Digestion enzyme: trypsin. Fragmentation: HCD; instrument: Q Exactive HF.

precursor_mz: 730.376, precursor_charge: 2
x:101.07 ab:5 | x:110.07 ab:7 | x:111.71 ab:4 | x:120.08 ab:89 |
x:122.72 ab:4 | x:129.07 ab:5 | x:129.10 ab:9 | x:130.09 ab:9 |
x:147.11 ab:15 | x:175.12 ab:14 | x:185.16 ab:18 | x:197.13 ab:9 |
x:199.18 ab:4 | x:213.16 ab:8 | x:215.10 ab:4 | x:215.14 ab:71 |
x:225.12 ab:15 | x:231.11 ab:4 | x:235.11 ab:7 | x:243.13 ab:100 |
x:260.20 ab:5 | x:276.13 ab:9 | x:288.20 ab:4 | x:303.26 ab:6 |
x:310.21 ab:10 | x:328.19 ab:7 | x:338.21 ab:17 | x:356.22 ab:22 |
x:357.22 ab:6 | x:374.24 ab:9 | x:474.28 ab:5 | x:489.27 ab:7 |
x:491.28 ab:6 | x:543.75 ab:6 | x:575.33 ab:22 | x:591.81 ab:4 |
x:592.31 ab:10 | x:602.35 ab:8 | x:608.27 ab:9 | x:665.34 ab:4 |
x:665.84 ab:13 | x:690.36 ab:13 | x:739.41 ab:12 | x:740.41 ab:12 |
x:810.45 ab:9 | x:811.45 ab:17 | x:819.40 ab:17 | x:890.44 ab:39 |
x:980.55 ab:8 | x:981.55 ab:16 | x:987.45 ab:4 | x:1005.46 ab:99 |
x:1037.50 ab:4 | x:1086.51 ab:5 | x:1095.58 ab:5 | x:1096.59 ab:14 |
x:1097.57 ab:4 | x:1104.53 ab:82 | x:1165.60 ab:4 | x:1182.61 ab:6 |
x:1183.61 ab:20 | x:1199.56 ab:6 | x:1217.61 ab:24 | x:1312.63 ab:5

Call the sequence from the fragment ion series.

A precursor at m/z 730.376 with charge 2+ means a neutral mass of 1458.737 Da.

y-ion ladder, read starting at the C-terminus, from H2O plus a proton (19.018):
y1 175.12: +156.10 = R
y2 288.20: +113.08 = L/I
y3 474.28: +186.08 = W
y4 575.33: +101.05 = T
y5 690.36: +115.03 = D
y6 819.40: +129.04 = E
y7 890.44: +71.04 = A
y8 1005.46: +115.02 = D
y9 1104.53: +99.07 = V
y10 1217.61: +113.08 = L/I
Subtracting the last y ion from MH+: 242.13 = tentatively E + L/I, or K + N, order unknown

Start at 1.007 (a proton) and follow the b series from the N-terminus:
b2 243.13: +242.12 = tentatively E + L/I, or K + N, order unknown
b3 356.22: +113.09 = L/I

From these steps alone: <gap 242.12>LVDAEDTWLR. L = Leu or Ile.

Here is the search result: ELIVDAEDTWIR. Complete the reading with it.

242.12: EL, 242.127 by calculation
The whole peptide comes to 1458.735 Da, against 1458.737 measured.

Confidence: 0.99
Marked peaks:
m/z 175.12: y1
m/z 185.16: internal IV-CO
m/z 213.16: internal IV
m/z 215.10: internal VD
m/z 215.14: a2
m/z 225.12: b2-H2O
m/z 243.13: b2
m/z 288.20: y2
m/z 328.19: internal IVD
m/z 338.21: b3-H2O
m/z 356.22: b3
m/z 474.28: y3
m/z 575.33: y4
m/z 690.36: y5
m/z 819.40: y6
m/z 890.44: y7
m/z 987.45: y8-H2O
m/z 1005.46: y8
m/z 1086.51: y9-H2O
m/z 1104.53: y9
m/z 1217.61: y10